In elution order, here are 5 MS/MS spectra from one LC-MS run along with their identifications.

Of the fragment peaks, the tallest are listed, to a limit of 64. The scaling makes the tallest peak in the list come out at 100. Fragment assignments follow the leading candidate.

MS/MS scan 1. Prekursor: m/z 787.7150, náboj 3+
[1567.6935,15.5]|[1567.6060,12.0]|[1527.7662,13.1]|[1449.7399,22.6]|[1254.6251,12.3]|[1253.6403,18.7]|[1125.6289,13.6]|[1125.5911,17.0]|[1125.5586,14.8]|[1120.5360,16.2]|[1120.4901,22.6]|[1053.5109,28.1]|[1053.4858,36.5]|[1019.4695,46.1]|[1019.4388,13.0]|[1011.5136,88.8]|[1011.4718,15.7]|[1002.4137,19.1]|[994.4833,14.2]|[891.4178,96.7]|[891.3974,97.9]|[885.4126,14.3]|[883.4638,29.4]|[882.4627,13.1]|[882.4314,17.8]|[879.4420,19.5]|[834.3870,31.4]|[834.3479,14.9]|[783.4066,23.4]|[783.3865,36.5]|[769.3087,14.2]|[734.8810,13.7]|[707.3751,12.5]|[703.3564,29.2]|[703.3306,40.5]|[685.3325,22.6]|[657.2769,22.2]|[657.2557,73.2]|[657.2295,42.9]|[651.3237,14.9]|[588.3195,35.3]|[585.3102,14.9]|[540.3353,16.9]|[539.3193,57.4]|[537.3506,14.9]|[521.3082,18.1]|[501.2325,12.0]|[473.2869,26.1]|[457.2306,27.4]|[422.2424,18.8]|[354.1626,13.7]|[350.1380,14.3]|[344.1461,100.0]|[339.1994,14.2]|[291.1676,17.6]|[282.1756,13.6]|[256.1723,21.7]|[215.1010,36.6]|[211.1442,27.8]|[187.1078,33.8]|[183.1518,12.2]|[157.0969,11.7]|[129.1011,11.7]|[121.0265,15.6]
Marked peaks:
473.29	y4
588.32	y5
703.33	y6
834.39	y7
891.40	y8
1019.47	y9
1120.49	y10
1053.49	y20^2+
157.10	b2
537.35	b6
1527.77	b16
685.33	y6-18
1002.41	y9-17
501.23	y9-18^2+
129.10	a2
344.15	int(DDL)
539.32	int(PLAGTV)
Top candidate: GVVPLAGTVGEC[Carbamidomethyl]TTQGMDDLNAR
Assignment confidence: 0.90
From protein: Fructose-bisphosphate aldolase (A0A0K0DWR6)
Position in protein: 112-134
Taxon: Strongyloides stercoralis

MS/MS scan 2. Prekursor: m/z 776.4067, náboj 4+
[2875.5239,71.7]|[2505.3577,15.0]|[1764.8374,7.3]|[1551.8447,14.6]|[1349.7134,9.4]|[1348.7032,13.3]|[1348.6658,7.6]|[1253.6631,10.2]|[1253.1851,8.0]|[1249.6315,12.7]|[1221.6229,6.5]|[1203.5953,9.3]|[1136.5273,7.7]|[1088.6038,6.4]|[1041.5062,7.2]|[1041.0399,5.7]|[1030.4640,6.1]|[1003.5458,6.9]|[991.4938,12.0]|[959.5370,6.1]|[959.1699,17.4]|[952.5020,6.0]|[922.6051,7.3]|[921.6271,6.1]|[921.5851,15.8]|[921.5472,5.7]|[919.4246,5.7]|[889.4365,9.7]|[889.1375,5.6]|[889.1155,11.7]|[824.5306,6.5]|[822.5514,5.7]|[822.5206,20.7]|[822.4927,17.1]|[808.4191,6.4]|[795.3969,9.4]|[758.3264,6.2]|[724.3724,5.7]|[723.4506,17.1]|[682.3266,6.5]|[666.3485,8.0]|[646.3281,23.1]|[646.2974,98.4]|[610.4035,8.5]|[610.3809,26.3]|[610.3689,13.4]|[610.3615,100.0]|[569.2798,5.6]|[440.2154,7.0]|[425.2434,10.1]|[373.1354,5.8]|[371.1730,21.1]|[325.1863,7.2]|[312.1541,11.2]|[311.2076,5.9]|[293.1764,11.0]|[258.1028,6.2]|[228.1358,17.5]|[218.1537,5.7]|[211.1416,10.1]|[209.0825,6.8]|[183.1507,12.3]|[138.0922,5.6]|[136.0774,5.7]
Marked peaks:
218.15	y2
1203.60	y11
991.49	y18^2+
1041.04	y19^2+
889.12	y24^3+
959.17	y26^3+
228.14	b2
325.19	b3
1349.71	b12
136.08	Imm-Y
Top candidate: INPIC[Carbamidomethyl]PVDLVIDHSVQVDHYGDLTALAK
Assignment confidence: 0.90
From protein: Cytoplasmic aconitate hydratase (A0A0K0E7L7)
Position in protein: 112-139
Taxon: Strongyloides stercoralis

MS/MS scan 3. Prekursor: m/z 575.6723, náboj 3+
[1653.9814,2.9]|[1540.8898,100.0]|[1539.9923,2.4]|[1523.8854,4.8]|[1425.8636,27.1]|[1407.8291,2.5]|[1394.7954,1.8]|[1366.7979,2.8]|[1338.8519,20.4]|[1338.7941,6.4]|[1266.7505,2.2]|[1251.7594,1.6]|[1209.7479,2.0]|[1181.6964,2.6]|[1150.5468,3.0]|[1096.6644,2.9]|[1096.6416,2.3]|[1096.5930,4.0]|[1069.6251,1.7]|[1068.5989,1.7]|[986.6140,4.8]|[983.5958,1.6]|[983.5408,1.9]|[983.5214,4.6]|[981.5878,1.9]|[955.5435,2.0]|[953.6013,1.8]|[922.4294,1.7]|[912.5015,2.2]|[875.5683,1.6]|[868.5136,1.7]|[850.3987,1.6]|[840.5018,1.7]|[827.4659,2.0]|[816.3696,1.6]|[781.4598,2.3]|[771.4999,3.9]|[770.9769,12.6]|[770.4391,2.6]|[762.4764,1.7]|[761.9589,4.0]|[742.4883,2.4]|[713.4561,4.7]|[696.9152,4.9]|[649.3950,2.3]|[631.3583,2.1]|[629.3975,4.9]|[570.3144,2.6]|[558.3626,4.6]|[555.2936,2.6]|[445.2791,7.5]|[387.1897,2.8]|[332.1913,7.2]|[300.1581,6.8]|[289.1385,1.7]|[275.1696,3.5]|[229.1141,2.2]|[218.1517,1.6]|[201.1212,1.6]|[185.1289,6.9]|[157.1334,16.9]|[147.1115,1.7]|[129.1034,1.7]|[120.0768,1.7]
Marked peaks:
147.11	y1
218.15	y2
275.17	y3
332.19	y4
445.28	y5
558.36	y6
629.40	y7
742.49	y8
986.61	y10
1338.85	y13
1425.86	y14
1540.89	y15
1653.98	y16
185.13	b2
300.16	b3
387.19	b4
983.52	b9
129.10	y1-18
201.12	y2-17
1407.83	y14-18
1523.89	y15-17
157.13	a2
955.54	a9
Top candidate: ALDSPVRPFLAILGGAK
Assignment confidence: 0.99
From protein: Phosphoglycerate kinase (A0A0K0EBE3)
Position in protein: 201-217
Taxon: Strongyloides stercoralis

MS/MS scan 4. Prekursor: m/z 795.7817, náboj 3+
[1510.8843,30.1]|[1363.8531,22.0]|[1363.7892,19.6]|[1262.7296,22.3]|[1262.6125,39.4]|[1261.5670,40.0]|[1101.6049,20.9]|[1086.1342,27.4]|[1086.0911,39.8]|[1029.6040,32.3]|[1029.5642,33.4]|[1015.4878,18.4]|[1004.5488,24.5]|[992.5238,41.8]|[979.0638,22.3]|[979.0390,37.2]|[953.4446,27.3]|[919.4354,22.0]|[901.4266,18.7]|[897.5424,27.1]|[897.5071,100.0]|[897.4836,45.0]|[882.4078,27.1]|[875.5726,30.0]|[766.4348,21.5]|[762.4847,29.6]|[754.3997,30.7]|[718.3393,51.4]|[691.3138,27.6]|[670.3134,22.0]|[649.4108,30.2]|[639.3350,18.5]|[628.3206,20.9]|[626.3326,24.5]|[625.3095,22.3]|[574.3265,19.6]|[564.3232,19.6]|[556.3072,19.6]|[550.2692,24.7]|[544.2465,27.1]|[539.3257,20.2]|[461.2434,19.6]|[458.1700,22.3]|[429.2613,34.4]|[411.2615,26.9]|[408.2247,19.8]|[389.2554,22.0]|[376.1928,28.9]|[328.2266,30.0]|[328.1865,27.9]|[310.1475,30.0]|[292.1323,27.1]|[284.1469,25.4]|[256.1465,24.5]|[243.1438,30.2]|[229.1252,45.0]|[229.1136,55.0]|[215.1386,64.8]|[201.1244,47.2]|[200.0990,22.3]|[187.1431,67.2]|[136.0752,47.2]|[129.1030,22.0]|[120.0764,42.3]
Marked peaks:
389.26	y3
649.41	y5
762.48	y6
875.57	y7
1262.73	y11
1363.79	y12
1510.88	y13
897.51	y15^2+
979.04	y16^2+
1029.56	y17^2+
1086.09	y18^2+
215.14	b2
328.23	b3
129.10	y1-18
411.26	b4-18
574.33	b5-18
1004.55	b8-18
187.14	a2
136.08	Imm-Y
Top candidate: TIITYPWFTNSSVILFLNKK
Assignment confidence: 0.99

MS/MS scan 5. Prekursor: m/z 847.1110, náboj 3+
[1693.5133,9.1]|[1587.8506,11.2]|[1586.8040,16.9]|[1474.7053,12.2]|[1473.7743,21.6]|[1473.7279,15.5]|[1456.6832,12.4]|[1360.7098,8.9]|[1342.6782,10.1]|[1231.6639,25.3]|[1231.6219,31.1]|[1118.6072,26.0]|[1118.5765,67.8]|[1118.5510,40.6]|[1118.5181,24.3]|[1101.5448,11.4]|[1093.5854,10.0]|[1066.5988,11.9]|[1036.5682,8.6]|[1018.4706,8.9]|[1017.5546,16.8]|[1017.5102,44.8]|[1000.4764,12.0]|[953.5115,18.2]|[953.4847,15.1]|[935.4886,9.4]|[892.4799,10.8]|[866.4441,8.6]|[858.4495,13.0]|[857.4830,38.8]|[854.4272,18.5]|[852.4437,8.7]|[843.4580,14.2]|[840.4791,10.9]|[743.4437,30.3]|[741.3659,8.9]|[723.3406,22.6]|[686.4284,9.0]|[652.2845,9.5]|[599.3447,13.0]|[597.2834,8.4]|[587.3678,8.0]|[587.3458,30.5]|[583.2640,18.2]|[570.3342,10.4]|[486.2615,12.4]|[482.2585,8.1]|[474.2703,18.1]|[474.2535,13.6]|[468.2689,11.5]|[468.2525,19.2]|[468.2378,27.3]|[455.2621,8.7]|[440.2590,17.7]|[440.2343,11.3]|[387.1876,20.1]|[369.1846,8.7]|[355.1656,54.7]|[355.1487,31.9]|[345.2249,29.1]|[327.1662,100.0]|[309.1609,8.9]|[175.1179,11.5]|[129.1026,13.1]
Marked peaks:
175.12	y1
345.22	y3
474.27	y4
587.35	y5
686.43	y6
743.44	y7
857.48	y8
1017.51	y9
1118.55	y10
1231.66	y11
1473.73	y13
1586.80	y14
843.46	y15^2+
355.17	b4
468.25	b5
583.26	b6
854.43	b9
953.48	b10
1066.60	b11
570.33	y5-17
1000.48	y9-17
1101.54	y10-17
1342.68	y12-17
652.28	b7-18
723.34	b8-18
935.49	b10-18
327.17	a4
387.19	int(IDSA)
455.26	int(VLNQ)
Top candidate: [Gln->pyro-Glu]-QSGVIDSALVLNQLTC[Carbamidomethyl]NGVLEGIR
Assignment confidence: 0.99
From protein: Myosin head (A0A0K0E2W2)
Position in protein: 689-712
Taxon: Strongyloides stercoralis

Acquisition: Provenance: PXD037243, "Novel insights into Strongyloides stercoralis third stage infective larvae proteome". The biological material was derived from Strongyloides stercoralis. The study characterises the proteome of Strongyloides stercoralis infective third-stage larvae (iL3) cultured from the stool of an infected person. Identified proteins were annotated by GO and InterPro terms and screened for low homology and predicted B-cell epitopes to propose serodiagnostic candidates. There is no comparison between conditions. The sample: material: infective third-stage larvae (iL3); time: 3 days agar plate culture; extract: RapiGest SF in TEAB lysate, tryptic digest. The protease used was trypsin. The measurements were made on TripleTOF 5600.